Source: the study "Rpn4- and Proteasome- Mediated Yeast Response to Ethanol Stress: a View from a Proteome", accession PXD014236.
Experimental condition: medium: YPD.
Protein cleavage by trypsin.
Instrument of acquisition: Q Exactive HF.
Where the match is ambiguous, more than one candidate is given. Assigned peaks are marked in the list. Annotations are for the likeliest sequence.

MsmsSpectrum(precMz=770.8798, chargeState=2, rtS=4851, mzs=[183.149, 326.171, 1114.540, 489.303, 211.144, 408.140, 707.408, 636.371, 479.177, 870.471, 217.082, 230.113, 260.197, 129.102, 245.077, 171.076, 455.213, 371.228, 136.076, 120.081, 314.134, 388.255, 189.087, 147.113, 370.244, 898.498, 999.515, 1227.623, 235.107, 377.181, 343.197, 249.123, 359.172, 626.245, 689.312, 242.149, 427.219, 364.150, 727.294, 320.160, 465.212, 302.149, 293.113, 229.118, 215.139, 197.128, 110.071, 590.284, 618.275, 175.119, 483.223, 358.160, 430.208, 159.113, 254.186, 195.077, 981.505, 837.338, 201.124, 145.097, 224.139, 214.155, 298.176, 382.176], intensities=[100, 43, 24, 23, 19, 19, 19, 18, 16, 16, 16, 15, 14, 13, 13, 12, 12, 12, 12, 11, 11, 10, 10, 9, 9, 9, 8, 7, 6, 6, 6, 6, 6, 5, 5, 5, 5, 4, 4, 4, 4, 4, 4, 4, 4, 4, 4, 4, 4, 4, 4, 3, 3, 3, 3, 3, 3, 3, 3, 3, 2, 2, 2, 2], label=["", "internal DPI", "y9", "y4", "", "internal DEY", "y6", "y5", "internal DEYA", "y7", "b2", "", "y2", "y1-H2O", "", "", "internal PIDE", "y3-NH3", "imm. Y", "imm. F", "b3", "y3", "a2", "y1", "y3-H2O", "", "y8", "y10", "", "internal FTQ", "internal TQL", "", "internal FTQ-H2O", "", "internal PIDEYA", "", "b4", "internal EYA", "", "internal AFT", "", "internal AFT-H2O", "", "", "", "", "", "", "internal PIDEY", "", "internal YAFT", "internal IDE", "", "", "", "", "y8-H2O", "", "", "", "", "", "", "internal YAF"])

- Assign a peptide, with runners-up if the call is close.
  TDPIDEYAFTQLK
Confidence in the match: near certain

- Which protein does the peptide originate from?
  ATP-dependent molecular chaperone HSC82 (HSC82, P15108), residues 498 to 510; number of other genes with the same peptide: 1.

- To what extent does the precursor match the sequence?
  Theoretical m/z 770.8801; mass error -0.4 ppm.

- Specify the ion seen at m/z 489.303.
  The peak at m/z 489.303 is the ion y4, which here means the last 4 residues (TQLK), charge 1+.